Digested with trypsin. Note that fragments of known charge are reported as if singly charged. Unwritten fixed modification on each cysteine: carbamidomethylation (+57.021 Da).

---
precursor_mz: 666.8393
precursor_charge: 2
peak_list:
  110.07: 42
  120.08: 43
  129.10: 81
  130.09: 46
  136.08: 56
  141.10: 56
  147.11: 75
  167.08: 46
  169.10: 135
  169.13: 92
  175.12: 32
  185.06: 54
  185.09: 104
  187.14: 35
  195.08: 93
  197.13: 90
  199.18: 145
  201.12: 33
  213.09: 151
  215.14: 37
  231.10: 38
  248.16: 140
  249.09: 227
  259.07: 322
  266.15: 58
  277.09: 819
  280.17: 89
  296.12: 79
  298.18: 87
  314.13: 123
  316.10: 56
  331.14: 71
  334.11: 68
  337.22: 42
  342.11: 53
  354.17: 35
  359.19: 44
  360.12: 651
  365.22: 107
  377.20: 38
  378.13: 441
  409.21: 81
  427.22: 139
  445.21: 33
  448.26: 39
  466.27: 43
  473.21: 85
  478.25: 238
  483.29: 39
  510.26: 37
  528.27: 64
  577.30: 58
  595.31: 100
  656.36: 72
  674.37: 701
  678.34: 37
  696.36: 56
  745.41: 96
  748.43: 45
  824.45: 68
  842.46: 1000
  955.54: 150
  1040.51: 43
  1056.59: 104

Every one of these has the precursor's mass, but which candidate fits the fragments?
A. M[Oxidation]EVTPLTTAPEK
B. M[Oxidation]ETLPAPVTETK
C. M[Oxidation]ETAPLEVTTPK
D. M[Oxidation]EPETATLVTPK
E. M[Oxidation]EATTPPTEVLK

Selected: B, M[Oxidation]ETLPAPVTETK.

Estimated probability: 0.99
Identified fragments:
ion	m/z
y1	147.11
y2	248.16
y3	377.20
y4	478.25
y6	674.37
y7	745.41
y8	842.46
y9	955.54
y10	1056.59
b2	277.09
b3	378.13
y1-H2O	129.10
y1-NH3	130.09
y3-H2O	359.19
y6-H2O	656.36
y8-H2O	824.45
b2-CH4SO	213.09
b2-H2O	259.07
b3-CH4SO	314.13
b3-H2O	360.12
b4-CH4SO	427.22
b4-H2O	473.21
b6-CH4SO	595.31
a2	249.09
internal PA-CO	141.10
internal PA	169.10
internal PV-CO	169.13
internal TL-CO	187.14
internal PV	197.13
internal VT	201.12
internal TL	215.14
internal ET	231.10
internal PAP	266.15
internal PVT-H2O	280.17
internal PVT	298.18
internal PAPV	365.22
internal PAPVT	466.27
internal PVTET	528.27